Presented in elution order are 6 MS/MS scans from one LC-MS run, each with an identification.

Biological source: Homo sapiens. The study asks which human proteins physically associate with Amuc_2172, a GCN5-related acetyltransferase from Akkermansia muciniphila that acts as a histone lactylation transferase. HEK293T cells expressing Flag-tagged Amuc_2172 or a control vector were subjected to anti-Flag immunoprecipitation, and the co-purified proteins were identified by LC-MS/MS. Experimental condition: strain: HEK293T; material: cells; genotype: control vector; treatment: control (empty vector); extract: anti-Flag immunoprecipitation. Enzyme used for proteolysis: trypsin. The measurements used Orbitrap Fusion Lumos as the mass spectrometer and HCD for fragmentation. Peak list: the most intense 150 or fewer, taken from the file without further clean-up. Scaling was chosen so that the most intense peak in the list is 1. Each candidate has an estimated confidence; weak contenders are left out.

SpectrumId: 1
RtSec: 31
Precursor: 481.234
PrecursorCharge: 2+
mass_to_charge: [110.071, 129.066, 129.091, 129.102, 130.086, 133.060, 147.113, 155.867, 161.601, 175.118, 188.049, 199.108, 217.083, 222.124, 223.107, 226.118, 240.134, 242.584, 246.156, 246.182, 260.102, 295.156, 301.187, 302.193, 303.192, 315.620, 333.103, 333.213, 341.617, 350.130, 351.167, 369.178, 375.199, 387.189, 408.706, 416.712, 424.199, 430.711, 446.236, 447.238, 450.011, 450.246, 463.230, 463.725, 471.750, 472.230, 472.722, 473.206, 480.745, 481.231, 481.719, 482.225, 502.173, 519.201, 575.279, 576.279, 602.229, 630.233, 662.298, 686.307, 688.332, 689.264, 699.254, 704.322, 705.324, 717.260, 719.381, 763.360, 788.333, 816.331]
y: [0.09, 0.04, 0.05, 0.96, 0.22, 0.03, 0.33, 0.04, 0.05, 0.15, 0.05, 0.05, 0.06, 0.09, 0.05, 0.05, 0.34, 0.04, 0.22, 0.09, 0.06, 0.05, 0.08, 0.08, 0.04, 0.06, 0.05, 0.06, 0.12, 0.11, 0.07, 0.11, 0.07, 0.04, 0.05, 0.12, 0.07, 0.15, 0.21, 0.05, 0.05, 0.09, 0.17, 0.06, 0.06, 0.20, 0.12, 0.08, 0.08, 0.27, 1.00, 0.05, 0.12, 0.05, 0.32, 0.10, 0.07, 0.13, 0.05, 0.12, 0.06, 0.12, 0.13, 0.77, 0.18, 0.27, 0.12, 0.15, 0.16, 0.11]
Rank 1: EKEEAEAR - 99%
PTMs: none; Chemical formula: C38H64N12O17; Measured neutral mass: 960.453 Da
Matched peaks: y1 175.118; y2 246.156; y3 375.199; y4 446.236; y5 575.279; y6 704.322; y7(2+) 416.712; b3 387.189; y6-H2O 686.307; b2-H2O 240.134; b3-H2O 369.178; precursor-H2O(2+) 472.230; precursor-NH3(2+) 472.722; precursor(2+) 481.231; y4 isotope 447.238; y5 isotope 576.279; y6 isotope 705.324

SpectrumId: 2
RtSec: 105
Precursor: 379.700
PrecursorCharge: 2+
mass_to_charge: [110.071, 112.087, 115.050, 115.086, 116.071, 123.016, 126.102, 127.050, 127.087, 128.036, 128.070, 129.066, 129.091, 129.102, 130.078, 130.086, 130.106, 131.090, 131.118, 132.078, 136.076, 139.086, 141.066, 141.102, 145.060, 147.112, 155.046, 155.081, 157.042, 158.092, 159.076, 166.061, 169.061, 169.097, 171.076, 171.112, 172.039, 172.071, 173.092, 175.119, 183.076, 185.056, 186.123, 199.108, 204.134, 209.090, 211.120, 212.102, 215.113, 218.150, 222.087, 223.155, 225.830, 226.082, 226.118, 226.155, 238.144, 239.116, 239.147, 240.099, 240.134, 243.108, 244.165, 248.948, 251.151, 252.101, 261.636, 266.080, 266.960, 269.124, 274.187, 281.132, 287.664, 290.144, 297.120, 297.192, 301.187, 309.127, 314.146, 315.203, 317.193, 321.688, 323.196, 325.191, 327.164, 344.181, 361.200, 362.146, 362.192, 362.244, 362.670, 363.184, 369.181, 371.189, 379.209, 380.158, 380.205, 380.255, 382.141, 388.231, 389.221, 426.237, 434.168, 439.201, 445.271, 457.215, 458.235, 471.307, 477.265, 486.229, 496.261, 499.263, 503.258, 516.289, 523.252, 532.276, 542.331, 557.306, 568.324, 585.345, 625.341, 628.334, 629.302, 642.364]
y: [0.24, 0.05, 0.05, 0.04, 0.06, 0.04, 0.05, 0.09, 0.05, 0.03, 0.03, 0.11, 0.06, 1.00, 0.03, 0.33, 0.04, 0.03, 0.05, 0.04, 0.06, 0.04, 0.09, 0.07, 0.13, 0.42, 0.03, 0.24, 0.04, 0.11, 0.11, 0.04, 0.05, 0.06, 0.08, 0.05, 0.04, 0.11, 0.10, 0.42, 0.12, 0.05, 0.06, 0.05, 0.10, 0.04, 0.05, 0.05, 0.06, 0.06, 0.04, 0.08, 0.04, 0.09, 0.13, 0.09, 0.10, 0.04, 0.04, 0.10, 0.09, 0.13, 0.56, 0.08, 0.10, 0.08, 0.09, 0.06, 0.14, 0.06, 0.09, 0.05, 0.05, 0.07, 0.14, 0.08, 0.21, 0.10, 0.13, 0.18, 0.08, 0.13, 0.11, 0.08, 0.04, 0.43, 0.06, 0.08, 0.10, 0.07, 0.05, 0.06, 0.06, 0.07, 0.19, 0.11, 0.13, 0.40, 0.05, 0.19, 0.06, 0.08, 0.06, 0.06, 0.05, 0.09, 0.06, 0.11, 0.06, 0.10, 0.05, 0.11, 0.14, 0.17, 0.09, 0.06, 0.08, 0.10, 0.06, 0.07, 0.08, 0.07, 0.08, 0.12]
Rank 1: GGGAQAAAR - 90%
PTMs: none; Chemical formula: C29H51N13O11; Measured neutral mass: 757.385 Da
Matched peaks: y1 175.119; y3 317.193; y4 388.231; y5 516.289; b2 115.050; b3 172.071; b4 243.108; y1-NH3 158.092; y5-NH3 499.263; a4 215.113; precursor-NH3(2+) 371.189; Imm-R-NH3 112.087

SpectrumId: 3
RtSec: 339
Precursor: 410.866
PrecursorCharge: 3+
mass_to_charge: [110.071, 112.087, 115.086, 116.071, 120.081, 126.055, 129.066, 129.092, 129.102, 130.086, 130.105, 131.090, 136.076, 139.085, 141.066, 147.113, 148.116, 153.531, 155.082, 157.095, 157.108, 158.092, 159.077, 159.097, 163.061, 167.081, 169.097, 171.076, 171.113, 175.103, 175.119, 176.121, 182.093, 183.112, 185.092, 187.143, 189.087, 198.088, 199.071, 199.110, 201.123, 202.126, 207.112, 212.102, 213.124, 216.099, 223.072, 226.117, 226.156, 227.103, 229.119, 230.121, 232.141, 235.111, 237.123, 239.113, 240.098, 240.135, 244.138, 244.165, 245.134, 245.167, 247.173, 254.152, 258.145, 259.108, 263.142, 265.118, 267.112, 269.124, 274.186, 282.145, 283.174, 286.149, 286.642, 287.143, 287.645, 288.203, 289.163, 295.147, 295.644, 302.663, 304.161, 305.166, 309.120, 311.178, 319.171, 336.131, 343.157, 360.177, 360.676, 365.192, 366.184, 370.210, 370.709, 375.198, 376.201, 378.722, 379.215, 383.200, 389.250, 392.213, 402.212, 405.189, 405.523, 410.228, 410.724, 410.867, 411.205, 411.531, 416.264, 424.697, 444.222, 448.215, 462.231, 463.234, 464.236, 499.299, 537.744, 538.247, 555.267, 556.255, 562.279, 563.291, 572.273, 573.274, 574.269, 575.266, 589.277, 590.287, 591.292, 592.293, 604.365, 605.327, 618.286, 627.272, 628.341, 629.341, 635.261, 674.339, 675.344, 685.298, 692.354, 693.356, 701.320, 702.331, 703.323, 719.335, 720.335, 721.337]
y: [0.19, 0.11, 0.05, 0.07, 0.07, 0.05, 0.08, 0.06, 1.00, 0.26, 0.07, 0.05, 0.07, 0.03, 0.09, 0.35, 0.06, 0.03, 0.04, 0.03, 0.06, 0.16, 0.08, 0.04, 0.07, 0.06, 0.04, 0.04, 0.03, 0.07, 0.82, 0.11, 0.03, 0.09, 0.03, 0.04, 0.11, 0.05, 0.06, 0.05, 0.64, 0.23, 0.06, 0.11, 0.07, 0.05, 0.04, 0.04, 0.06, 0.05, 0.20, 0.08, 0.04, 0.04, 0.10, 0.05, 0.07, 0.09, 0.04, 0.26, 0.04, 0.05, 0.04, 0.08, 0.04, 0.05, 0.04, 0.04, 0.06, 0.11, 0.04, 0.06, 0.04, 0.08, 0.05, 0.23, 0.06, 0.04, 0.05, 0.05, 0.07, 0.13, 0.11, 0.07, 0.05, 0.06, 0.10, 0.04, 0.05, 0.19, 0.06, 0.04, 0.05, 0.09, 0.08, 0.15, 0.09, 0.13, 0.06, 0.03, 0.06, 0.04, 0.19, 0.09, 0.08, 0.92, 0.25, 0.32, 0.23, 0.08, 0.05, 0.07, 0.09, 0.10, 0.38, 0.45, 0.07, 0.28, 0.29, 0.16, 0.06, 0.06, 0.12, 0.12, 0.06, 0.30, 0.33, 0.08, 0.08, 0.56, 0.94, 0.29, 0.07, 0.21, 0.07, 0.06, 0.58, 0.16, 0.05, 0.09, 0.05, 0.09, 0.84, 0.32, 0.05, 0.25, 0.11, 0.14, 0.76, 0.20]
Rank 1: RPEEDRESGR - 90%
PTMs: none; Chemical formula: C47H79N19O20; Measured neutral mass: 1229.576 Da
Matched peaks: y1 175.119; y2 232.141; y3 319.171; y4 448.215; y5(2+) 302.663; y6 719.335; y6(2+) 360.177; y7(2+) 424.697; y9(2+) 537.744; b3 383.200; b5 627.272; y1-H2O 157.108; y1-NH3 158.092; y4-NH3(2+) 216.099; y6-H2O 701.320; b3-H2O 365.192; b3-NH3 366.184; precursor-NH3(3+) 405.189; precursor(3+) 410.867; Imm-R-NH3 112.087; y1-NH3 isotope 159.097; y1 isotope 176.121; y6(2+) isotope 360.676; precursor-NH3(3+) isotope 405.523; precursor(3+) isotope 411.205; y9(2+) isotope 538.247

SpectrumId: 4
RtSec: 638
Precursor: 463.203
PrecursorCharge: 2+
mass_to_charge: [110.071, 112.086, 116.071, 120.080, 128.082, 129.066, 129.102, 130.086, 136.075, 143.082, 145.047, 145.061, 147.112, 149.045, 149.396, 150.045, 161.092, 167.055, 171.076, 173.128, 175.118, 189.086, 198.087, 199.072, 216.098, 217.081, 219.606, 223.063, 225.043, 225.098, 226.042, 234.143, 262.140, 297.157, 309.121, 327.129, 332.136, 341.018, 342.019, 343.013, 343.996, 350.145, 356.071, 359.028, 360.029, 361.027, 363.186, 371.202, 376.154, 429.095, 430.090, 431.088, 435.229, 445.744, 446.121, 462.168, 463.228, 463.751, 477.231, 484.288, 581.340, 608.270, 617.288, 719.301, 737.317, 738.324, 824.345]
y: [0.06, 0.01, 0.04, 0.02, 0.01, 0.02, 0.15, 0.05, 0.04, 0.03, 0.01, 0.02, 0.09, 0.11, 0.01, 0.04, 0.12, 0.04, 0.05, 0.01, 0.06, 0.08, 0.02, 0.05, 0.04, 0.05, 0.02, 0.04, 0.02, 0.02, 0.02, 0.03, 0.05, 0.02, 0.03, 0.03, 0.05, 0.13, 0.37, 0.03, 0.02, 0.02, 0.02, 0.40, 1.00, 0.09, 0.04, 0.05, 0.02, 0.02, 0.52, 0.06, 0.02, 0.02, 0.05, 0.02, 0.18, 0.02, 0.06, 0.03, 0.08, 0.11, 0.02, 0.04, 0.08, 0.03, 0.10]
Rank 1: TSEMNTDK - 99%
PTMs: none; Chemical formula: C35H60N10O17S; Measured neutral mass: 924.391 Da
Matched peaks: y1 147.112; y2 262.140; y3 363.186; y4 477.231; y5 608.270; y6 737.317; y7 824.345; b2 189.086; y1-H2O 129.102; y1-NH3 130.086; y6-H2O 719.301; b2-H2O 171.076; a2 161.092; y6 isotope 738.324

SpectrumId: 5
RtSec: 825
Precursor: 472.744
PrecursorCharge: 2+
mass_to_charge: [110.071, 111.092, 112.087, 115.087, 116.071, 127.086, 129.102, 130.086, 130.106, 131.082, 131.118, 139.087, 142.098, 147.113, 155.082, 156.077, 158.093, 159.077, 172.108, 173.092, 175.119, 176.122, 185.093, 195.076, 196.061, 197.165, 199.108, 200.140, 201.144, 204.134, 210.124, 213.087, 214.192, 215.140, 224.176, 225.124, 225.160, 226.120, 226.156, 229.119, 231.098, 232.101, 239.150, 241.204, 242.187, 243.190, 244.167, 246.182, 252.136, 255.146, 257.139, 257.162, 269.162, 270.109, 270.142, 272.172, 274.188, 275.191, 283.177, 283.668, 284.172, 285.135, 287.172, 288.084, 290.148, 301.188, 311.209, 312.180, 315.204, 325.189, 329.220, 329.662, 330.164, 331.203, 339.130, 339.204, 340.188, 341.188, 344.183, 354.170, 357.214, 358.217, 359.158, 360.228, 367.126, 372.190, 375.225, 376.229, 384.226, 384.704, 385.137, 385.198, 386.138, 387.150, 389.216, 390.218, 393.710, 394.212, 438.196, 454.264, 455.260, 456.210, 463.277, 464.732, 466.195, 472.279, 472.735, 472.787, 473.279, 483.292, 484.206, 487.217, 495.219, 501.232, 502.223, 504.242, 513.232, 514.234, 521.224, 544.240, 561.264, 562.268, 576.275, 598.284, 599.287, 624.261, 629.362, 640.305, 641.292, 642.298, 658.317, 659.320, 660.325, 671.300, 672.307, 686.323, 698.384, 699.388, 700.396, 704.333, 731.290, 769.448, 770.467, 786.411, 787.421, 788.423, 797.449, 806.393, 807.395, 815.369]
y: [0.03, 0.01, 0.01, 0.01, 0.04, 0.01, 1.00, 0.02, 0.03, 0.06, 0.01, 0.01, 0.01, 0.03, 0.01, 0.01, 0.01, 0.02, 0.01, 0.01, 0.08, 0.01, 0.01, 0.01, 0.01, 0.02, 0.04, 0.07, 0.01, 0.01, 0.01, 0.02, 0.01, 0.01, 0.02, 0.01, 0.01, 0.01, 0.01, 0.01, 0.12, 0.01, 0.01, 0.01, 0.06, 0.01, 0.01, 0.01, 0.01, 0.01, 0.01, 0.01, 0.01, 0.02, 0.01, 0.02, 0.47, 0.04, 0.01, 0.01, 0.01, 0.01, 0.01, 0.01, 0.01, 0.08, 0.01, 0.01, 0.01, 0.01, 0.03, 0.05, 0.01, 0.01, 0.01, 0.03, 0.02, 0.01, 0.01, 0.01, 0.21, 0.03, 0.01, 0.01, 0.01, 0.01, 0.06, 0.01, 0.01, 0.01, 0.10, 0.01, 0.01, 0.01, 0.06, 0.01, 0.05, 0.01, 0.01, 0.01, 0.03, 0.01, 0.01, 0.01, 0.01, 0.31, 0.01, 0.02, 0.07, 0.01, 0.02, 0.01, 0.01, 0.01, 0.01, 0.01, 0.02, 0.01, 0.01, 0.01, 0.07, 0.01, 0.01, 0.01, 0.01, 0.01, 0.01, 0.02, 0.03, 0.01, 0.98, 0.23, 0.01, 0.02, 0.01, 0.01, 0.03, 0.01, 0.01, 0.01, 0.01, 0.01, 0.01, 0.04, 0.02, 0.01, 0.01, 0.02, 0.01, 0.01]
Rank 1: SAKPGDDVR - 99%
PTMs: none; Chemical formula: C38H65N13O15; Measured neutral mass: 943.473 Da
Matched peaks: y1 175.119; y2 274.188; y3 389.216; y4 504.242; y5 561.264; y6 658.317; y6(2+) 329.662; y7 786.411; y7(2+) 393.710; b2 159.077; b3 287.172; b4 384.226; b7 671.300; y1-NH3 158.093; y2-NH3 257.162; y3-NH3 372.190; y4-NH3 487.217; y5-NH3 544.240; y6-H2O 640.305; y6-NH3 641.292; y7-H2O(2+) 384.704; y7-NH3(2+) 385.198; b3-H2O 269.162; b3-NH3 270.142; a2 131.082; internal PG-CO 127.086; internal PG 155.082; internal AK 200.140; internal KP 226.156; internal PGD 270.109; internal KPG 283.177; internal GDD 288.084; internal PGDD 385.137; internal GDDV 387.150; internal PGDDV 484.206; Imm-R-NH3 112.087; y1 isotope 176.122; internal AK isotope 201.144; y2 isotope 275.191; y6(2+) isotope 330.164; internal PGDD isotope 386.138; y3 isotope 390.218; y7(2+) isotope 394.212; y5 isotope 562.268; y6-NH3 isotope 642.298; y6 isotope 659.320; y6 2nd isotope 660.325; b7 isotope 672.307; y7 isotope 787.421; y7 2nd isotope 788.423

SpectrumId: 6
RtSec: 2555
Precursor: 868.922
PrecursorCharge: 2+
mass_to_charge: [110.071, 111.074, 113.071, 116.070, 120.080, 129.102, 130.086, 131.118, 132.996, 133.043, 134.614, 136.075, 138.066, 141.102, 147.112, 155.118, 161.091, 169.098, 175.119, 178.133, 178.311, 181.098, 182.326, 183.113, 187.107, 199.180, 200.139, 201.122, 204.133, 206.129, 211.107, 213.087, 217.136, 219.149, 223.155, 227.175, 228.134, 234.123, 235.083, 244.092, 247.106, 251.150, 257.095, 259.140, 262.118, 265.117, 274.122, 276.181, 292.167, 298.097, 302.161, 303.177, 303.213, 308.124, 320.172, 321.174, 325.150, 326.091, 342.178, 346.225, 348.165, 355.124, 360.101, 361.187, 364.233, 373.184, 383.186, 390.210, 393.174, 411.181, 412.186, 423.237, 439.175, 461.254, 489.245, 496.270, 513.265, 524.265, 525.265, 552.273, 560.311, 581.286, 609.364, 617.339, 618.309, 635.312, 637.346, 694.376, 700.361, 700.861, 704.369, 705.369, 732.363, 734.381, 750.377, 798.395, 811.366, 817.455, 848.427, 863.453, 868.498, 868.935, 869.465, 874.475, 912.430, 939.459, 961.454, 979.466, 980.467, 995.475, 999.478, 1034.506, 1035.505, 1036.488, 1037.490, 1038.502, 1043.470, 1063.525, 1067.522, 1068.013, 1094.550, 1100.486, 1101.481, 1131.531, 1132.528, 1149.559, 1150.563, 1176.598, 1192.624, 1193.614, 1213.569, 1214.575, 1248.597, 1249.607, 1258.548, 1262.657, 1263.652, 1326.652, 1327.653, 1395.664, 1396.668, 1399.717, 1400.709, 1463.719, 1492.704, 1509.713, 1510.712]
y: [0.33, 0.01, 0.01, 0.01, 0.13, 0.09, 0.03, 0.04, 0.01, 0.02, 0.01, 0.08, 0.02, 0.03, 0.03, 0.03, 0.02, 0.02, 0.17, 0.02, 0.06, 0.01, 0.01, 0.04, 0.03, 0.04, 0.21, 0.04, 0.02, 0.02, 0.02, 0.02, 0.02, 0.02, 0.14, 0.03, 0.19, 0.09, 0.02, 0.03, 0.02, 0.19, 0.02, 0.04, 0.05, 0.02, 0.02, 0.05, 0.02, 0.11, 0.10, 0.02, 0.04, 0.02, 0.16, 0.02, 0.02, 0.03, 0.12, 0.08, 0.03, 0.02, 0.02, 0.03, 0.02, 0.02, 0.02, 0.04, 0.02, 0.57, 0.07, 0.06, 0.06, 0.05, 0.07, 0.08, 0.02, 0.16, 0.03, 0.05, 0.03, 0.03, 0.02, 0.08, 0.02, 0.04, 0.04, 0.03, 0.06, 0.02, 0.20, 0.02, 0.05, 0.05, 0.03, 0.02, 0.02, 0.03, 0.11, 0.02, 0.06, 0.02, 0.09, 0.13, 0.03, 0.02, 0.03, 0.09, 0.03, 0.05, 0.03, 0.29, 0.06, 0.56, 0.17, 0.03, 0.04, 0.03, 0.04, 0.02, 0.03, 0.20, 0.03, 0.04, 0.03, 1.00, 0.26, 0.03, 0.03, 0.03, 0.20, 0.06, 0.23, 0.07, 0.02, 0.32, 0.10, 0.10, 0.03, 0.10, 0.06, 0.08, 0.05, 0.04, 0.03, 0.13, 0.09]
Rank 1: LC[+57.0215]HLLGMNVM[+15.9949]EFTR - 99%
PTMs: carbamidomethylation on C2 and oxidation on M10; Chemical formula: C74H121N21O21S3; Measured neutral mass: 1735.829 Da
Matched peaks: y1 175.119; y3 423.237; y4 552.273; y6 798.395; y7 912.430; y8 1043.470; y9 1100.486; y10 1213.569; y11 1326.652; y12 1463.719; y12(2+) 732.363; b2 274.122; b3 411.181; b4 524.265; b5 637.346; b6 694.376; b8 939.459; y2-NH3 259.140; y5-CH4SO 635.312; y6-CH4SO 734.381; y7-CH4SO 848.427; y8-CH4SO 979.466; y9-CH4SO 1036.488; y11-CH4SO 1262.657; y12-CH4SO 1399.717; y12-CH4SO(2+) 700.361; b3-H2O 393.174; a3 383.186; a4 496.270; internal HLL 364.233; Imm-H 110.071; Imm-F 120.080; Imm-C(cam) 133.043; Imm-H isotope 111.074; b3 isotope 412.186; b4 isotope 525.265; y12-CH4SO(2+) isotope 700.861; y8-CH4SO isotope 980.467; y9-CH4SO isotope 1037.490; y9 isotope 1101.481; y10 isotope 1214.575; y11-CH4SO isotope 1263.652; y11 isotope 1327.653; y12-CH4SO isotope 1400.709